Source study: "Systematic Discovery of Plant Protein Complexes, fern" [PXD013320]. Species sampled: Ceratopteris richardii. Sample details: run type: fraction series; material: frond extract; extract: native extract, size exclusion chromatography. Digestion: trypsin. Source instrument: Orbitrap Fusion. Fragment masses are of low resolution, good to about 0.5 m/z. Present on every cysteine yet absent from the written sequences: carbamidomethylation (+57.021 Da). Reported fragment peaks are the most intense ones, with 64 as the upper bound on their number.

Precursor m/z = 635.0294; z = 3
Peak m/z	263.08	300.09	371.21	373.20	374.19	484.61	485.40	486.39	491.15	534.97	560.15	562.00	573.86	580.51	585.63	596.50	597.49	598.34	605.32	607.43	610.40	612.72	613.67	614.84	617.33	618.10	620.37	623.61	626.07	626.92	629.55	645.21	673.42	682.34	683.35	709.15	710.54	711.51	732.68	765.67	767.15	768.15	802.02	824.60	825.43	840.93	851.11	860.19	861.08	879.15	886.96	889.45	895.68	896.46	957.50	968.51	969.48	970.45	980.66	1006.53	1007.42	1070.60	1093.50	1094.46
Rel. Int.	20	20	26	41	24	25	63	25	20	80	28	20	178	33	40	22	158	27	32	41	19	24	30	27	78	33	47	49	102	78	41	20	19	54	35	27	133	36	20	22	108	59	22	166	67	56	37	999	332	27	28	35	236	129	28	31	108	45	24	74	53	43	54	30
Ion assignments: 373.20 = y3 +PEK, 682.34 = y6 +PVI, 710.54 = y12 2+, 767.15 = y13 2+ +L, 824.60 = y14 2+ +D, 860.19 = y15 2+ +A, 573.86 = y15 3+, 895.68 = y16 2+ +A, 371.21 = b4, 980.66 = b9, 1093.50 = b10 +I, 879.15 = b16 2+, 597.49 = y16 3+ or b6-H2O, 1094.46 = b10 isotope
Proposed sequence: IAADLMEHVIKPVIPEK
P(correct): 0.99
Competing matches: none in contention
Mods: none
Formula: C87H147N21O24S
Error: +0.8 ppm
Matched intensity: 48%
Bonds covered: 10 of 16
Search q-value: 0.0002
Protein: S-adenosylmethionine synthase (KP509_23G071300, A0A8T2S3K5)
Location: 206-222